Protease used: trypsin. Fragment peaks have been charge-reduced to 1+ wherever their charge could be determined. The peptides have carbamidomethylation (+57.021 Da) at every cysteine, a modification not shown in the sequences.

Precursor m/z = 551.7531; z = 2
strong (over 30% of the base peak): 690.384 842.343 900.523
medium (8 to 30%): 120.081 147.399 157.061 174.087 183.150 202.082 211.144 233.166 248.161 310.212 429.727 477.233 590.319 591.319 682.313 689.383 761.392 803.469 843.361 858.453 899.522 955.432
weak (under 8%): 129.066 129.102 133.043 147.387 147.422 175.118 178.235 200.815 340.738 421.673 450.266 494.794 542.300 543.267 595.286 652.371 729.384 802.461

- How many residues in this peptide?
  Residues: 8.

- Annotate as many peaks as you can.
  120.081: imm(F)
133.043: imm(C(cam))
175.118: y1
233.166: a2
421.673: y6++
595.286: y4
682.313: y5
842.343: y6
955.432: y7

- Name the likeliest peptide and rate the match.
  1) FLCSYQER [high, 98%]

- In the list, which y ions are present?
  y1, y4, y5, y6 and y7.

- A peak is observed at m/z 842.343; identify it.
  m/z 842.343 is labelled y6, which refers to the last 6 residues (CSYQER), charge 1+.

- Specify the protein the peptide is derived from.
  Acyl-CoA-binding domain-containing protein 6 (LOC118265764, A0A9R0CZA3, Spodoptera frugiperda), residues 174 to 181; it is shared, with other genes numbering 2.

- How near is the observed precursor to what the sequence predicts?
  Theory gives m/z 551.7529; the error is then +0.3 ppm.